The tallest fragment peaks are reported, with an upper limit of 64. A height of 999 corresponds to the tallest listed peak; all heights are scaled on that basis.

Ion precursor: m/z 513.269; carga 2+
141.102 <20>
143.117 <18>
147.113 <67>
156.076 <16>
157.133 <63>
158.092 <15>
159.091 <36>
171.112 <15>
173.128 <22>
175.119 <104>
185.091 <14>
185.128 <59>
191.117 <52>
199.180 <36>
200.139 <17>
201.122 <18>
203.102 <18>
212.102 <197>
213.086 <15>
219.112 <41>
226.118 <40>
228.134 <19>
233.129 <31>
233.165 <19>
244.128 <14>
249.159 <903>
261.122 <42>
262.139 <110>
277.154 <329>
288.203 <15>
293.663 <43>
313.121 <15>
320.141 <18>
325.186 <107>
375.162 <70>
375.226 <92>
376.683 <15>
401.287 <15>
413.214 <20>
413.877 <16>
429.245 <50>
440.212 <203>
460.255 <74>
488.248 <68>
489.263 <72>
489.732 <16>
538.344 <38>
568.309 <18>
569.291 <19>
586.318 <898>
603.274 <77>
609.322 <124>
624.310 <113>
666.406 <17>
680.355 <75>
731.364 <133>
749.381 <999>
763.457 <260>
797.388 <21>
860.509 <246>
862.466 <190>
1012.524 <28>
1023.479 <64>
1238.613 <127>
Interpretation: YLYPNIDK
Conf.: secure
Other possibilities: nothing close
Molecular formula: C49H72N10O14
Theoretical neutral mass: 1024.5229 Da
Intensity explained: 69%
Protein match: Signal transducer and activator of transcription 1-alpha/beta (STAT1, P42224)
Protein positions: 666-673
Precursor neutral mass: 1024.523 Da
Ions assigned: 147.11 y1; 262.14 y2; 375.23 y3; 489.26 y4; 586.32 y5; 293.66 y5²⁺; 749.38 y6; 862.47 y7; 277.15 b2; 440.21 b3; 244.13 y2-H2O; 568.31 y5-H2O; 569.29 y5-NH3; 731.36 y6-H2O; 249.16 a2; 200.14 internal NI-CO; 212.10 internal PN; 228.13 internal NI; 233.13 internal YP-CO; 261.12 internal YP; 325.19 internal PNI; 375.16 internal YPN; 488.25 internal LYPN

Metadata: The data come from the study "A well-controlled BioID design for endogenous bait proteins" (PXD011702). Taxonomy: Homo sapiens. Sample details: strain: HCT116; material: cells; treatment: doxorubicin and biotin; dose: doxorubicin 1 µM; biotin 50 µM; time: 24 h; medium: McCoy's 5A with dialyzed FBS; extract: streptavidin enrichment of biotinylated proteins. Protease: trypsin. Run on Q Exactive. Peaks come from MaxQuant's processed lists, in which most multiply charged fragments are given as 1+.